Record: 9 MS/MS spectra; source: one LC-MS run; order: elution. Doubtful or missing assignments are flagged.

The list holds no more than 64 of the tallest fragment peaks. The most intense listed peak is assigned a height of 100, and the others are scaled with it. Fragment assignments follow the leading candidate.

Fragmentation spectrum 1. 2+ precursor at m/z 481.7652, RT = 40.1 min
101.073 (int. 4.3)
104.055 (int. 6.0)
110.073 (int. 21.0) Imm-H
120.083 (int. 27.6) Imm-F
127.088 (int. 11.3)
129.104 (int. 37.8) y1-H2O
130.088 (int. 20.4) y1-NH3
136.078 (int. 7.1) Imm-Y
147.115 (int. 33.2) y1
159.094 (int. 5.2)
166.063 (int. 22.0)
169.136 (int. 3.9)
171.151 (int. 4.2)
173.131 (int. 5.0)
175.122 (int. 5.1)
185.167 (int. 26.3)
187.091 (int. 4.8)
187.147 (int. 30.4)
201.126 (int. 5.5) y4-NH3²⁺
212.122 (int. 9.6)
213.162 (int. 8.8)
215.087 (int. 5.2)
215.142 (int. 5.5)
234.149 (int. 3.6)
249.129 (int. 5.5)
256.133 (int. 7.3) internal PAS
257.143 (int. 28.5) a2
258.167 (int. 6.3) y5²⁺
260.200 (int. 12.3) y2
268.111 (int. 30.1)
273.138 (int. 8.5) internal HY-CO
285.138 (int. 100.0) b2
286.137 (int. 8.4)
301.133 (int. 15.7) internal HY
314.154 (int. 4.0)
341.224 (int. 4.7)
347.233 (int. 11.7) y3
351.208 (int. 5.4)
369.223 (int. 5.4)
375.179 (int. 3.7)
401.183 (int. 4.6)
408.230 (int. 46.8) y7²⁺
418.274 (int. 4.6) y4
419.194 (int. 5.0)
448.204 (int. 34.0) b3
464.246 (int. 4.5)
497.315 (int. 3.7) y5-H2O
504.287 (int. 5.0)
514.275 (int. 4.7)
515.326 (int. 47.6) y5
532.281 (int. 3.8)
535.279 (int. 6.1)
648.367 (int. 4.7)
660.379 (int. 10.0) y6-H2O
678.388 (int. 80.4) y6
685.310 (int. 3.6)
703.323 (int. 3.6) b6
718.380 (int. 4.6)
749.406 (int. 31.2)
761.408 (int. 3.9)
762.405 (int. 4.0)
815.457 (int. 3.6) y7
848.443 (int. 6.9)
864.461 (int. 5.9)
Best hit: FHYPASLK
P(correct): 99%
Theoretical neutral mass: 961.5022 Da
Mass error: +14.2 ppm
Observed mass: 961.516 Da

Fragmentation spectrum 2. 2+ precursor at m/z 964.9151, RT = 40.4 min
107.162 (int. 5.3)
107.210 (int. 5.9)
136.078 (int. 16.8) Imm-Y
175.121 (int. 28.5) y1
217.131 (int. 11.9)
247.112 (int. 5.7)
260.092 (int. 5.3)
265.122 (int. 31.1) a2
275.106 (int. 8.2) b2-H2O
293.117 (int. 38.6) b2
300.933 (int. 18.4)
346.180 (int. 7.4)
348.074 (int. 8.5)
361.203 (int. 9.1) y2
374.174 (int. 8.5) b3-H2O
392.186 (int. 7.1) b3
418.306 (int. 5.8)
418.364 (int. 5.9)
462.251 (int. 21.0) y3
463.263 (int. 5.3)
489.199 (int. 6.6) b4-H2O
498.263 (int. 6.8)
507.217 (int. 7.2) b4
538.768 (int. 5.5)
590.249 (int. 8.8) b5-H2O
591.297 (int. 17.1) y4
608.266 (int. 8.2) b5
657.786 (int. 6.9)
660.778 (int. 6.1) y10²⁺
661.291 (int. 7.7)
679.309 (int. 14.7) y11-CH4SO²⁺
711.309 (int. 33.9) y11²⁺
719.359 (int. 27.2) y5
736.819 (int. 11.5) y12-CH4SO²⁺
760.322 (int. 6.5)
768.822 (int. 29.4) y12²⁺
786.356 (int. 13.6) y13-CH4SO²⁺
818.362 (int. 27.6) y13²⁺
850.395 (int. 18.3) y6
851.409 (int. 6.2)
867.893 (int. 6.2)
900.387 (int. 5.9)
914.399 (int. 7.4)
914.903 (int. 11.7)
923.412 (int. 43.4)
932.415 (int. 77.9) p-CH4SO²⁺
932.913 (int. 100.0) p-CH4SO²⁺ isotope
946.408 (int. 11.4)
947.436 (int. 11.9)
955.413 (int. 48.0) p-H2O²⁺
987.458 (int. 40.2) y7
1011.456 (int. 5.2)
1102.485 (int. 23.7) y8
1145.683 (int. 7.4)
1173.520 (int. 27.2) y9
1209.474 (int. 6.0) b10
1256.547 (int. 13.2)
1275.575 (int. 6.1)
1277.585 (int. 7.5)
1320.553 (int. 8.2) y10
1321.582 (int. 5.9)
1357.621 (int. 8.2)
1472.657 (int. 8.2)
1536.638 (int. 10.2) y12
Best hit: EYVDTM[Oxidation]ADHMQETWR picked at isotope +1
P(correct): 99%
Theoretical neutral mass: 1926.7876 Da
Observed mass: 1927.816 Da (M+1 peak)

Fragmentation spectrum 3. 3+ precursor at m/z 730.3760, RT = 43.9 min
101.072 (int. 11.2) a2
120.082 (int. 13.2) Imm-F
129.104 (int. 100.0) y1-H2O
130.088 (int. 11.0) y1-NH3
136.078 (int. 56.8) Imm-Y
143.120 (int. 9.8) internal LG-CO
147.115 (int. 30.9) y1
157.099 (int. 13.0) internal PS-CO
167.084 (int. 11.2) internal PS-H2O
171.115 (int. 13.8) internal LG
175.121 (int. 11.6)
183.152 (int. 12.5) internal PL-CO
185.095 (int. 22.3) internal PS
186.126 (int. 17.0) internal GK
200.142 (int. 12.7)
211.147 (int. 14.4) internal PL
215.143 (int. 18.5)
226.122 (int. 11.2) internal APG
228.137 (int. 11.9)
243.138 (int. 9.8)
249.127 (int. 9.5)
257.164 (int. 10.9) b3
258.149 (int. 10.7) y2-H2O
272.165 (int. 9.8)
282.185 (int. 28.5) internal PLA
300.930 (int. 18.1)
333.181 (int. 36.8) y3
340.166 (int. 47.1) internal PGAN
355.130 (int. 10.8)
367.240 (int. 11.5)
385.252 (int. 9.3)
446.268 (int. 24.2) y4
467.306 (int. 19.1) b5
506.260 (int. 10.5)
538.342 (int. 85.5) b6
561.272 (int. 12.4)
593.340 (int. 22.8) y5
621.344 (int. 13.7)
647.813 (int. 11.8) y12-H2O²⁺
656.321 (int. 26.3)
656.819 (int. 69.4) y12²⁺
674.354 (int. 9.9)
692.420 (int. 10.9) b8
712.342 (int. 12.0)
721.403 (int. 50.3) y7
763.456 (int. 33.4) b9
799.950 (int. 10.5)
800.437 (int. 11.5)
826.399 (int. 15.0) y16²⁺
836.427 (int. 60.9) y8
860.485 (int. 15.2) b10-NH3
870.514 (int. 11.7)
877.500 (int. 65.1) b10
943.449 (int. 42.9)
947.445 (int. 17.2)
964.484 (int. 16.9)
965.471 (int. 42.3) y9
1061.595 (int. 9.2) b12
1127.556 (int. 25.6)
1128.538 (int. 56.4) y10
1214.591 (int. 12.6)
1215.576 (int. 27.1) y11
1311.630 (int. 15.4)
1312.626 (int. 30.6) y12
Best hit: AGKPLAPGANPSYQ[Deamidated]DGAFLGEK
P(correct): 98%
Theoretical neutral mass: 2188.0800 Da
Mass error: +11.9 ppm
Observed mass: 2188.106 Da

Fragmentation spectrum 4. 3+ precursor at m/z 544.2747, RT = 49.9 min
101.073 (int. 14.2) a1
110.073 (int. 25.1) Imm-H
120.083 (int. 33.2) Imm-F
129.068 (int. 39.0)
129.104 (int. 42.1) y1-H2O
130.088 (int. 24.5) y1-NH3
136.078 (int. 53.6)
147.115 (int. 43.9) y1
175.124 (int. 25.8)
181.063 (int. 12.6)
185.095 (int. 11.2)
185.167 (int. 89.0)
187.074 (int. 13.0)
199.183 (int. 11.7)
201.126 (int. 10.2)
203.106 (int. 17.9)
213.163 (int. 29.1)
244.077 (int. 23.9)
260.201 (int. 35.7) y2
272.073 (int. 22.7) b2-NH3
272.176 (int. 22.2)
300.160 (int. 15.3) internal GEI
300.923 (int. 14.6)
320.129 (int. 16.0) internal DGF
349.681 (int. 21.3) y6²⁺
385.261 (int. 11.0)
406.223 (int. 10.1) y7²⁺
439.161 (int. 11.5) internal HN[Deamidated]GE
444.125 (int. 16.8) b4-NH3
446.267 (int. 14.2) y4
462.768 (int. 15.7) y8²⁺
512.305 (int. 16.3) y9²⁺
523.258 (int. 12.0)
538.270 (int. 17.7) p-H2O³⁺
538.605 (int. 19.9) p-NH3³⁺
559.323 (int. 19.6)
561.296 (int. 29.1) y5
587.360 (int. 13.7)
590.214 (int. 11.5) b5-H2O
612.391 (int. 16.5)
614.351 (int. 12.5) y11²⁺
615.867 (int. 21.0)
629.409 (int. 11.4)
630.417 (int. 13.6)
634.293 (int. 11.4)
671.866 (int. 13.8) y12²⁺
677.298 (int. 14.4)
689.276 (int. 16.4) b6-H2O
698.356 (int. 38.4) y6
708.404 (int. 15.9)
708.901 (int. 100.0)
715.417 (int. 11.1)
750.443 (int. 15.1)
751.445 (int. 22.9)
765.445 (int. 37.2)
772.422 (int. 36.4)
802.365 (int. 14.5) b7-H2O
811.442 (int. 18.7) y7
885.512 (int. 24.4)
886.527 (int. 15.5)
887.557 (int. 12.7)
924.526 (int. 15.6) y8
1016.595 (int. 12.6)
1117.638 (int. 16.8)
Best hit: QC[Carbamidomethyl]DGFVLLHN[Deamidated]GEIK
P(correct): 99%
Theoretical neutral mass: 1629.7821 Da
Mass error: +12.4 ppm
Observed mass: 1629.802 Da

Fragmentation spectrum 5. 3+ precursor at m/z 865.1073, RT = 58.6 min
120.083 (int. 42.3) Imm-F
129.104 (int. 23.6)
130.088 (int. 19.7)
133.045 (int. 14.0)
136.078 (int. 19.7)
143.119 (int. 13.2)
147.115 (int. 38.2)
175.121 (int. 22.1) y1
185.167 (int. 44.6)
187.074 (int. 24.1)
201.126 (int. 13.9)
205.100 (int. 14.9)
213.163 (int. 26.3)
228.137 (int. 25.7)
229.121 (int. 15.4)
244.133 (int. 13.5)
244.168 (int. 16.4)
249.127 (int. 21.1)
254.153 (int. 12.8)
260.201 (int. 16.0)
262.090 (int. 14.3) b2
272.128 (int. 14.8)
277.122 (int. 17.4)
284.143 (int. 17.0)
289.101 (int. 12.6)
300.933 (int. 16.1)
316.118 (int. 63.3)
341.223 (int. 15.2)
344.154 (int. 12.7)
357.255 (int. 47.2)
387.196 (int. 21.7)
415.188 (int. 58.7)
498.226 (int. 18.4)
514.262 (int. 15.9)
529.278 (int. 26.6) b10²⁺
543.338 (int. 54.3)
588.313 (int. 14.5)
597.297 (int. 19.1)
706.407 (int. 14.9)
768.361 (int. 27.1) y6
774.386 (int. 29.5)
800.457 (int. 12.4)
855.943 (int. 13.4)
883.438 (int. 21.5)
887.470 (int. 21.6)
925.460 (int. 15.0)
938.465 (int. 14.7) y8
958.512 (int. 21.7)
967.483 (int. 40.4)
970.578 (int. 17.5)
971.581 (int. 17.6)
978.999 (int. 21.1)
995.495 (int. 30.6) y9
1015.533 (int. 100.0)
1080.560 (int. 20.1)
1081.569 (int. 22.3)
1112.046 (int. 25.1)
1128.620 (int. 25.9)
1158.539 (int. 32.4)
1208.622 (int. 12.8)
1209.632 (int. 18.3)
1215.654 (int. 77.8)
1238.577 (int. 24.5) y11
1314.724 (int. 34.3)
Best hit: NM[Oxidation]KPGSVLVDIAIDQGGIFETTDR picked at isotope +1
P(correct): 35%
Next best: N[Deamidated]M[Oxidation]KPGSVLVDIAIDQGGIFETTDR, probability 10%
Observed mass: 2592.300 Da (M+1 peak)

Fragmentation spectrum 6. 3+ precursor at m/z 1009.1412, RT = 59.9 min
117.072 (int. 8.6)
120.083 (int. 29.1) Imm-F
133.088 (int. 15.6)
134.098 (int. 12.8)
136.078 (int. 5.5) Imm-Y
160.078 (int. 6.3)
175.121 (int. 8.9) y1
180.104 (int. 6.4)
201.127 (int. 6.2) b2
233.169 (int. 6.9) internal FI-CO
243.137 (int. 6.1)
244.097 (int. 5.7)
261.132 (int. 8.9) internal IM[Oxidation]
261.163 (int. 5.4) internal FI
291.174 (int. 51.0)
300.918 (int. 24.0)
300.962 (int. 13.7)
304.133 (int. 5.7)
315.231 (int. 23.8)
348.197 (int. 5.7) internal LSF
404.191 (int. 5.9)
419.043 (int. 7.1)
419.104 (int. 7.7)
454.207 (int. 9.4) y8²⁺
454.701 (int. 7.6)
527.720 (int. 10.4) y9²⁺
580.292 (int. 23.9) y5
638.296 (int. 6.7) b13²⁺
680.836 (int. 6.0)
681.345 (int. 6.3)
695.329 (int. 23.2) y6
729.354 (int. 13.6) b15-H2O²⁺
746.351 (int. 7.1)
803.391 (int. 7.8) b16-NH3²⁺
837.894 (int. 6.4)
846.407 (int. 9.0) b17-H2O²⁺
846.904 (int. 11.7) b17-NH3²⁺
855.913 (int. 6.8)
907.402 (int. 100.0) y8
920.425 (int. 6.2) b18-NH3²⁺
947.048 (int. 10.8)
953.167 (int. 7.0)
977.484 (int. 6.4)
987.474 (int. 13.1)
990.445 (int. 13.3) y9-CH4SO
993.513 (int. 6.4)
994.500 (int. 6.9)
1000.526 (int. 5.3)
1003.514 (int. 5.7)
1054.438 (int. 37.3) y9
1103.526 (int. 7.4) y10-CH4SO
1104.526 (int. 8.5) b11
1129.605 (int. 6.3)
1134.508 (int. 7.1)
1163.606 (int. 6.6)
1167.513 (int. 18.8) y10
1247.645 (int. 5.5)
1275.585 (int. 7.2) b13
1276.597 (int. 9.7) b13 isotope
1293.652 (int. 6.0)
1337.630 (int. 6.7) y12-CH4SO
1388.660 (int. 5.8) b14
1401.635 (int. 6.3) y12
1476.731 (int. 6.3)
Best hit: LSGGGAVYHDFGNLSFSFIM[Oxidation]PDDGNSFR picked at isotope +2
P(correct): 90%
Theoretical neutral mass: 3022.3556 Da
Observed mass: 3024.402 Da (M+2 peak)

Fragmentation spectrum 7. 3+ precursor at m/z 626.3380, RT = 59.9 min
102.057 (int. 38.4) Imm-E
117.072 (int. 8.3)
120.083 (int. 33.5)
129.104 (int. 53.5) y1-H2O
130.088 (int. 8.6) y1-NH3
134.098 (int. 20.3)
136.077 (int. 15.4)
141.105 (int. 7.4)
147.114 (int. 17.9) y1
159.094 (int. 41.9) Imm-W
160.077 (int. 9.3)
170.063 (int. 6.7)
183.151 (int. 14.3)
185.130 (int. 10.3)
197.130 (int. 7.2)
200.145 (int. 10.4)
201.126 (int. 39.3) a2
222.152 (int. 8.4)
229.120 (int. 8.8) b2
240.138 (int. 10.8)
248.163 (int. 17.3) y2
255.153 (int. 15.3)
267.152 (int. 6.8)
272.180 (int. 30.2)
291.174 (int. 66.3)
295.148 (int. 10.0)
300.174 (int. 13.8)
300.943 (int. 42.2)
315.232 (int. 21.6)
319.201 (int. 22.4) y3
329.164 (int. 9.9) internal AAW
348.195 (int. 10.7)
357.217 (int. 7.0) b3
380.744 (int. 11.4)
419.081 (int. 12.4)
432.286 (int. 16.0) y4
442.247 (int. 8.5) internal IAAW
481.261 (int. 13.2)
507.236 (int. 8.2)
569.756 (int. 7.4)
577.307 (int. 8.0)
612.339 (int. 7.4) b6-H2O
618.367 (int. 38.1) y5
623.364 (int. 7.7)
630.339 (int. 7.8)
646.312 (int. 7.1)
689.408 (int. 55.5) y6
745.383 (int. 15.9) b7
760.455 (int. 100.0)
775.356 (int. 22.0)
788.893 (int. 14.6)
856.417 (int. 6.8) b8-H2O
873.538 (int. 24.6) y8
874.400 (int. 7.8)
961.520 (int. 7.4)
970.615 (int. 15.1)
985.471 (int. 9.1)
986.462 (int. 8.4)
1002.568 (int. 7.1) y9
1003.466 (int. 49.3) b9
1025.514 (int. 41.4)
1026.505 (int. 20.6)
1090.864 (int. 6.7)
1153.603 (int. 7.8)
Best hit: DIKTATDEEIAAWLATK picked at isotope +1
P(correct): 99%
Theoretical neutral mass: 1874.9626 Da
Observed mass: 1875.992 Da (M+1 peak)

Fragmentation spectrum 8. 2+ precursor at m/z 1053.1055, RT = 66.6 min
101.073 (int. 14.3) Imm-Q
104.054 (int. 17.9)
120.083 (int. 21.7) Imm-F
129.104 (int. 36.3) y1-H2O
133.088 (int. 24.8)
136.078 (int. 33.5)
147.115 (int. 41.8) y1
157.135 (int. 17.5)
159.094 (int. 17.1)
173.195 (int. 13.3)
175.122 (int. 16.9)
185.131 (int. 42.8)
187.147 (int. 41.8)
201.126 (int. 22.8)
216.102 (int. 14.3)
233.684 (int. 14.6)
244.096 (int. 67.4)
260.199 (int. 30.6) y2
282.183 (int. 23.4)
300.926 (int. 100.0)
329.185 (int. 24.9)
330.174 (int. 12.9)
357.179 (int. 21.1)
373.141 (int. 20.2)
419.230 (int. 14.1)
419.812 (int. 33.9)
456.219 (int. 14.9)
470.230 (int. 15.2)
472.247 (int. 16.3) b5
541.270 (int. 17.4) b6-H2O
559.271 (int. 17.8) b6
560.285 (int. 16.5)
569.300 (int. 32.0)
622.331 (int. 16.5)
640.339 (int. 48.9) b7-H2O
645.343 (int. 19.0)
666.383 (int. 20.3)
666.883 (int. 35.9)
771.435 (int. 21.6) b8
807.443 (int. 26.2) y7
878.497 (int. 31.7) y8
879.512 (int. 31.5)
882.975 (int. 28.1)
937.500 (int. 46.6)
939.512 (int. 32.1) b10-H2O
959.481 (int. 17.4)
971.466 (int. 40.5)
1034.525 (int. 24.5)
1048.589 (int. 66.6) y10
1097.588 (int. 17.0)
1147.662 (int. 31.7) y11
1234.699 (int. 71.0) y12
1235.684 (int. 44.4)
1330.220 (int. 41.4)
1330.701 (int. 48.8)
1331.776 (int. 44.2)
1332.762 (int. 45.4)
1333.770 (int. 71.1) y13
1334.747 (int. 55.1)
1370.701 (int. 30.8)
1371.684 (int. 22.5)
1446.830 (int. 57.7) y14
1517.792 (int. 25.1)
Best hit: ASELASVIVSVGLAQNFSALK picked at isotope +1
P(correct): 99%
Theoretical neutral mass: 2103.1576 Da
Observed mass: 2104.196 Da (M+1 peak)

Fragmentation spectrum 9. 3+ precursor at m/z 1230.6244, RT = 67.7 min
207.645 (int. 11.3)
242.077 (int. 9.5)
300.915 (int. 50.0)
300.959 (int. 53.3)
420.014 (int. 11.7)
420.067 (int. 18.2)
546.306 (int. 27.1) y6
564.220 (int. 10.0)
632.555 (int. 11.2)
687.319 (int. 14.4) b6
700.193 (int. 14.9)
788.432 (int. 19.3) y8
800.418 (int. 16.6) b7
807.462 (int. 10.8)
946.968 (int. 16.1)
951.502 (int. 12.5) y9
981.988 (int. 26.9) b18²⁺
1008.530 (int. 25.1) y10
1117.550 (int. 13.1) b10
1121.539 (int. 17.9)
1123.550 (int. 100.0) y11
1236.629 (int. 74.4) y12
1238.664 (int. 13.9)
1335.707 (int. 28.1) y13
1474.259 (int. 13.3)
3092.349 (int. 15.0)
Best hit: ESDIELLTTDPSKVYAEAYDIVLN[Deamidated]GYELGGGSLR picked at isotope +1
P(correct): 90%
Theoretical neutral mass: 3687.8043 Da
Observed mass: 3688.851 Da (M+1 peak)

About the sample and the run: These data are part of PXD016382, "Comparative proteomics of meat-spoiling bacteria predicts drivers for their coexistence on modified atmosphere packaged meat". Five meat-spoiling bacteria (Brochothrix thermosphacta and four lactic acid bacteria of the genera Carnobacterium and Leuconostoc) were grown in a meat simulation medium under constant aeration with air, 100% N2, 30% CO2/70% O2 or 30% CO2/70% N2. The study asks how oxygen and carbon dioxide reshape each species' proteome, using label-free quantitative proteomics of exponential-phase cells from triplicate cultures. Recorded for this sample: material: bacterial cells; medium: meat simulation medium; time: exponential growth phase. The proteins had been digested by trypsin. How were the spectra acquired? On Q Exactive HF-X, using HCD.